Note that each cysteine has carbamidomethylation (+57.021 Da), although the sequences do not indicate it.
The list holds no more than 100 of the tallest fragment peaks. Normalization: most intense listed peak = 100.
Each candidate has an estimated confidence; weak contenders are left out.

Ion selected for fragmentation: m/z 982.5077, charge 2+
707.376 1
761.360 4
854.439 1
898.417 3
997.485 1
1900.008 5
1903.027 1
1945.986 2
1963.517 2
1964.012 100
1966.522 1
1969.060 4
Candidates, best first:
#1 YPGIYLFLVHPNEM(+15.99)VR (highly likely)
Molecular formula: C93H138N22O23S
Calculated mass: 1963.0026 Da
Cleavages seen: 5 of 15
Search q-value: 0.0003
Source protein: Probable helicase senataxin (Setx, A2AKX3)
Precursor neutral mass: 1963.001 Da
Marked peaks: 761.360 [y(6)], 898.417 [y(7)], 997.485 [y(8)], 707.376 [b(6)], 854.439 [b(7)], 1964.012 [prec]

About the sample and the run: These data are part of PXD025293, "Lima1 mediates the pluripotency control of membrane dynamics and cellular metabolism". The biological source of the sample is Mus musculus. Recorded for this sample: treatment: proximity-dependent biotinylation of Lima1 interactors; extract: anti-biotin antibody enrichment of biotinylated peptides. Protease for the digest: trypsin. What were the spectra measured on? timsTOF Pro. These are deconvoluted peaks, so an ion of higher charge, the precursor included, can appear at its 1+ m/z.